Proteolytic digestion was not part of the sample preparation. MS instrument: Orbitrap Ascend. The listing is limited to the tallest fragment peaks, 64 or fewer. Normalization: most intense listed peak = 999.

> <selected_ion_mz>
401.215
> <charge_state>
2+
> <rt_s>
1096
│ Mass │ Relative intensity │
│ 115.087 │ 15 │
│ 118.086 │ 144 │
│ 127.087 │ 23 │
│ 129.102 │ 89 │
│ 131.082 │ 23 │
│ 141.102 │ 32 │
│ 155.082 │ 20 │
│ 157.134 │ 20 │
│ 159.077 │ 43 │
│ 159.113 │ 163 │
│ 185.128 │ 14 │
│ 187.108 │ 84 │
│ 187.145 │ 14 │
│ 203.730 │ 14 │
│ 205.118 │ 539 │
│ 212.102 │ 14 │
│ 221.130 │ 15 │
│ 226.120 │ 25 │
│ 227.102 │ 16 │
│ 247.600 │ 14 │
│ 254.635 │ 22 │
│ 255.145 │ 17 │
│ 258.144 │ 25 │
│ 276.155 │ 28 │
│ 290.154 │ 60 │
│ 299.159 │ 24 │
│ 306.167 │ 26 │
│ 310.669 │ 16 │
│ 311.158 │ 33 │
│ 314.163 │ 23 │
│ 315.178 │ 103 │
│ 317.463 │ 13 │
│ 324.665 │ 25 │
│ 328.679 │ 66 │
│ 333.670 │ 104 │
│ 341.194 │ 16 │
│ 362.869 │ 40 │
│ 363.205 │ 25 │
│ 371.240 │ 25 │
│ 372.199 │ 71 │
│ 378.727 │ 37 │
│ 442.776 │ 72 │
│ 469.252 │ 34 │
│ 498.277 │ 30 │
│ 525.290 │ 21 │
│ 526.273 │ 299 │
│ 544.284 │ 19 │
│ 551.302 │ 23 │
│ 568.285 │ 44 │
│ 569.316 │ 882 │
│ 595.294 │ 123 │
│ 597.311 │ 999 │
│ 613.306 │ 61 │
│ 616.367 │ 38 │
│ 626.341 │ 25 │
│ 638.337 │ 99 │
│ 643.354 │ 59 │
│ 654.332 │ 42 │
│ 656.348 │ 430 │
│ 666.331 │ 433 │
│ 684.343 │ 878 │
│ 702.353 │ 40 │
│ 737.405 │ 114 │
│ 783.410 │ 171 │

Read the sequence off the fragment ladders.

The 2+ precursor ion, m/z 401.215, has neutral mass 800.415 Da.

The y ladder begins at 19.018 (water plus a proton) and is read from the C-terminus:
y1 118.086: +99.068 = V
y2 205.118: +87.032 = S
y3 276.155: +71.037 = A
y(n) 643.354: +367.199 = an open gap
Taking the last y ion from MH+ leaves 158.07 = a gap, perhaps A + S, or G + T

The b series goes from the N-terminus, and its starting value is a proton (1.007):
b2 159.077: +158.070 = a gap, perhaps A + S, or G + T
b3 315.178: +156.101 = R
b4 372.199: +57.021 = G
b5 469.252: +97.053 = P
b6 526.273: +57.021 = G
b7 597.311: +71.038 = A
b8 684.343: +87.032 = S
Remainder from the last b ion to MH+ minus water: 99.07 = V

Combined: (158.070 Da)RGPGASV. These steps give only the mass of each gap.

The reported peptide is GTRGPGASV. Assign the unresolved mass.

The gap of 158.070 is GT, calculated 158.069.
Its calculated mass is 800.414 Da, and the precursor gives 800.415.

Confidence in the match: confident
Identified fragments: [(118.086, "y1+"), (127.087, "GP-CO internal"), (131.082, "a2+"), (155.082, "GP internal"), (159.077, "b2+"), (187.108, "y2-H2O+"), (205.118, "y2+"), (212.102, "GPG internal"), (226.120, "PGA internal"), (254.635, "b6-H2O++"), (258.144, "y3-H2O+"), (276.155, "y3+"), (290.154, "b7-H2O++"), (299.159, "b7++"), (315.178, "b3+"), (333.670, "b8-H2O++"), (372.199, "b4+"), (469.252, "b5+"), (498.277, "a6+"), (526.273, "b6+"), (569.316, "a7+"), (597.311, "b7+"), (643.354, "y7+"), (656.348, "a8+"), (666.331, "b8-H2O+"), (684.343, "b8+")]